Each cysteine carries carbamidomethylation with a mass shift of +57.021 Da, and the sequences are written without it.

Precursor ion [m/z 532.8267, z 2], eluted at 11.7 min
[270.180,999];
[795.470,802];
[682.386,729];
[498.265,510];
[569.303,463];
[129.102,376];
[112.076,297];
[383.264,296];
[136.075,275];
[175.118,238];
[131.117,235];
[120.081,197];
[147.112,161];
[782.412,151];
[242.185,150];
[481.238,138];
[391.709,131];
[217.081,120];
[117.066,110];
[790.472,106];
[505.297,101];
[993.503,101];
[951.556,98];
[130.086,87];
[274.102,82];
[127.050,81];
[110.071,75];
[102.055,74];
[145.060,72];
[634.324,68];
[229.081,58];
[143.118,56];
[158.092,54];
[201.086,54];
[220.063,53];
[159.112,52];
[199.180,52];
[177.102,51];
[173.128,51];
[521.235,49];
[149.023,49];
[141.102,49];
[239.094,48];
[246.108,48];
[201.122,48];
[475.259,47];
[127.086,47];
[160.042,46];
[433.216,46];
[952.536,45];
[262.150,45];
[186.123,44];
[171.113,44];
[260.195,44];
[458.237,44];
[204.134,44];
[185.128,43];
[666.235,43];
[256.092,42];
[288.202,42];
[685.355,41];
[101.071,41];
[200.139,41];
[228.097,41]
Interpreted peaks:
175.118 y1 +R
498.265 y4 +PPE
569.303 y5 +A
682.386 y6 +I
795.470 y7 +I
270.180 b2 +(fo)-IK
383.264 b3 +I
158.092 y1-NH3
481.238 y4-NH3
242.185 a2
185.128 int IA
102.055 imm E
Best candidate: (fo)-IKIIAPPER 50% / IK(fo)IIAPPER 40%

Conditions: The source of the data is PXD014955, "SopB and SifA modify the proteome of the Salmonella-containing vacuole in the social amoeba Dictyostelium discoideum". The study covers Dictyostelium discoideum and Salmonella enterica subsp. enterica serovar Typhimurium str. 14028S. Recorded for this sample: fraction: gel slice 6. Proteins were subjected to digestion with trypsin. Instrument: Q Exactive; fragmentation: HCD.